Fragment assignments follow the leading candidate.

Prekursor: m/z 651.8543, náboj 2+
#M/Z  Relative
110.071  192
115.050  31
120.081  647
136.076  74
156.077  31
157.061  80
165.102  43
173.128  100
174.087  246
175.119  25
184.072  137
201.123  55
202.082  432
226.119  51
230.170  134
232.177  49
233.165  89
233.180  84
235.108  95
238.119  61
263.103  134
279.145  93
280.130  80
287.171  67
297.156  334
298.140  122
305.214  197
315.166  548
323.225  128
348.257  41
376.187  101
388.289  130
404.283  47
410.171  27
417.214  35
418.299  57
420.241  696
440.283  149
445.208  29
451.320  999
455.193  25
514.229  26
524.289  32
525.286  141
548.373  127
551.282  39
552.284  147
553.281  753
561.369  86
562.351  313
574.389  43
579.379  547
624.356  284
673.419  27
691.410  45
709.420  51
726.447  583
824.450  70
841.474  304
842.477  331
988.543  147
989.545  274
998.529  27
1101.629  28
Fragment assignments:
- y1, 451.320
- immonium F, 120.081
- y3, 726.447
- b3, 315.166
- y2, 579.379
- b2, 202.082
- b3-H2O, 297.156
- y2-NH3, 562.351
- y4, 841.474
- a2, 174.087
- tag ion, 305.214
- y5, 988.543
- b2-H2O, 184.072
- internal FD, 263.103
- b3-NH3, 298.140
- internal LFD, 376.187
- internal SL-CO, 173.128
- internal FD-CO, 235.108
- y2-H2O, 561.369
- y4-NH3, 824.450
- a3, 287.171
- internal SL, 201.123
- y3-NH3, 709.420
- b4-NH3, 445.208
- y6, 1101.629
- internal FDF, 410.171
Assignment: NSLFDFQK(tmtpro) (0.99)
Modified residues: a TMTpro tag on K8
Molecular formula: C54[13C]7H92N12[15N]2O17
Precursor error: +0.0 ppm
Bond coverage: 6 of 7
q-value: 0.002
Precursor neutral mass: 1301.694 Da
Order taken from the database: N1-S2

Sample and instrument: The sample was sourced from Rattus norvegicus. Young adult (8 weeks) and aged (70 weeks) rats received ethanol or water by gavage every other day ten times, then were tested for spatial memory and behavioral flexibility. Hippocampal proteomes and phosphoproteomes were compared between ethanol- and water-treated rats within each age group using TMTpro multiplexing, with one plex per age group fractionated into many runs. Recorded for this sample: material: hippocampus; time: aged (70 weeks old at start); tmt mix: ethanol gavage and water gavage rats; fraction: 3. The proteins had been digested by trypsin. What were the spectra measured on? Q Exactive HF.